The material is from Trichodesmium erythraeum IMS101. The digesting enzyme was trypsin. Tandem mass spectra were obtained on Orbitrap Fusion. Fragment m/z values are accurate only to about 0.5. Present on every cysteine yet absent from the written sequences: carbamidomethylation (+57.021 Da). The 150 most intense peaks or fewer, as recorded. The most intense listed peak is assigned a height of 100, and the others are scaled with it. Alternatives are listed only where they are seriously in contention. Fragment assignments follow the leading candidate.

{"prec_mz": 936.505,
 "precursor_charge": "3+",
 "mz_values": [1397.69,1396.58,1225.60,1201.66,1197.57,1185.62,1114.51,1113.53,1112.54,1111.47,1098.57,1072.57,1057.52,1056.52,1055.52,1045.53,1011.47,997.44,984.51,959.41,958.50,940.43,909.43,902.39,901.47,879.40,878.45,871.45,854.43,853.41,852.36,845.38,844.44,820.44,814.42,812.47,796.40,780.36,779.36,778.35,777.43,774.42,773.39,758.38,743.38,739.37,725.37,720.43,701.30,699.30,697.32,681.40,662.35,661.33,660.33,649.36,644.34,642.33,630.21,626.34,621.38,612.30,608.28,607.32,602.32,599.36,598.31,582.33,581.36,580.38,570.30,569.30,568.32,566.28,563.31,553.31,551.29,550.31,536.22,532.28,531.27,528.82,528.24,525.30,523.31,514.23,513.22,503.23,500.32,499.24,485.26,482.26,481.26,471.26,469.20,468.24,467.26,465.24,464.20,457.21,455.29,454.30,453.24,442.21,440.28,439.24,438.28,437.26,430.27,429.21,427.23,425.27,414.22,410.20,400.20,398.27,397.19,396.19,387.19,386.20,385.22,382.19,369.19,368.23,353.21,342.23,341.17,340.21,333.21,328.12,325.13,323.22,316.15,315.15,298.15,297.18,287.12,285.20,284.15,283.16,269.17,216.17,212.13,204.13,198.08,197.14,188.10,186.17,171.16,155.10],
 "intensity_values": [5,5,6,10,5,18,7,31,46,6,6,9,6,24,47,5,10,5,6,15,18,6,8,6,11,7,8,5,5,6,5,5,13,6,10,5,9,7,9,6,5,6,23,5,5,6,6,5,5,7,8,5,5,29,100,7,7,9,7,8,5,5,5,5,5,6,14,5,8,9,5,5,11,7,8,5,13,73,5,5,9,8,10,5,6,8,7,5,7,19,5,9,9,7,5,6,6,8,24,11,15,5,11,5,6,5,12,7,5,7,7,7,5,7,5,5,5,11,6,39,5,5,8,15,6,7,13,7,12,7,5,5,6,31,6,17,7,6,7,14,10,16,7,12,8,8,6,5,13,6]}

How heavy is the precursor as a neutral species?
2806.493 Da [(m/z − 1.00728) × 3].

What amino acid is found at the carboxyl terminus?
Lysine, symbol K.

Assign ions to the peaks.
204.13: y2 +GK, 333.21: y3 +E, 464.20: y4 +M, 563.31: y5 +V, 660.33: y6 +P, 773.39: y7 +L, 844.44: y8 +A, 901.47: y9 +G, 1055.52: y11 +PG, 528.24: y11++, 1112.54: y12 +G, 1225.60: y13 +L, 216.17: b2 +NT, 315.15: b3 +V, 386.20: b4 +A, 499.24: b5 +I, 598.31: b6 +V, 814.42: b8 +TD, 871.45: b9 +G, 642.33: y6-H2O, 297.18: b3-H2O, 368.23: b4-H2O, 481.26: b5-H2O, 482.26: b5-NH3, 580.38: b6-H2O, 681.40: b7-H2O, 796.40: b8-H2O, 853.41: b9-H2O, 1011.47: b11-H2O, 188.10: a2, 287.12: a3, 958.50: y10 or b10, 465.24: y4 iso1, 500.32: b5 iso1, 599.36: b6 iso1, 661.33: y6 iso1, 774.42: y7 iso1, 845.38: y8 iso1, 902.39: y9 iso1, 1056.52: y11 iso1, 1113.53: y12 iso1

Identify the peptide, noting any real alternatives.
- NTVAIVTDGSAVLGLGNLGPGGALPVMEGK (99%)

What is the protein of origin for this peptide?
Malate dehydrogenase (Oxaloacetate decarboxylating) (Tery_3983, Q10XL6), residues 141 to 170.

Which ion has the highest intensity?
The peak at m/z 660.33 belongs to y6, i.e. the last 6 residues (PVMEGK), charge 1+.